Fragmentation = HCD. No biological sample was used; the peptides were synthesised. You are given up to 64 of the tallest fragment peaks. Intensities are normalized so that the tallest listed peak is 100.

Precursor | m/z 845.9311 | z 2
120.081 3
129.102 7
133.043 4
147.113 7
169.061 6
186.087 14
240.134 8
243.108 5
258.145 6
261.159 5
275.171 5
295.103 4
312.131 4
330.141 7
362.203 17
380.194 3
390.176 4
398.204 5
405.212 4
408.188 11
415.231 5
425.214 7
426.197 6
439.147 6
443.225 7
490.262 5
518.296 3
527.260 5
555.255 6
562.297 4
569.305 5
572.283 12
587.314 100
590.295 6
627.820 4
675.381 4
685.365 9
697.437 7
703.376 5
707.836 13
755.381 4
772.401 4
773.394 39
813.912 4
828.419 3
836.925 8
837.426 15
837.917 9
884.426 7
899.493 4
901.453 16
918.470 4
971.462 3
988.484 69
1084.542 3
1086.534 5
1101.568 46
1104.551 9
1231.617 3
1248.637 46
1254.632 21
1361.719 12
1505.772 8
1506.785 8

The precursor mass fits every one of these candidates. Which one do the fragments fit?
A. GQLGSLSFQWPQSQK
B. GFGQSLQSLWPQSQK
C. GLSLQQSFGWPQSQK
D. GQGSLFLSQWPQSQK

D: GQGSLFLSQWPQSQK. The number of matched b and y ions is 13 for A, 11 for B, 9 for C and 20 for D.

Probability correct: 0.99
What each peak is:
F immonium	120.08
y1-H2O+	129.10
y1+	147.11
b2-NH3+	169.06
b2+	186.09
b3+	243.11
y2-NH3+	258.15
int(LF)	261.16
y2+	275.17
b4-H2O+	312.13
b4+	330.14
y3+	362.20
int(GSLF)	405.21
a5+	415.23
b5-H2O+	425.21
b5-NH3+	426.20
b5+	443.23
y4+	490.26
a6+	562.30
y5-H2O+	569.31
b6-H2O+	572.28
y5+	587.31
b6+	590.30
a7+	675.38
b7-H2O+	685.37
b7+	703.38
y6-H2O+	755.38
b8-H2O+	772.40
y6+	773.39
precursor-H2O++	836.93
precursor-H2O++ M+1	837.43
y7-NH3+	884.43
y7+	901.45
b9+	918.47
y8-NH3+	971.46
y8+	988.48
y9-NH3+	1084.54
b10-H2O+	1086.53
y9+	1101.57
b10+	1104.55
y10-NH3+	1231.62
y10+	1248.64
y11+	1361.72
y13+	1505.77
y13+ M+1	1506.79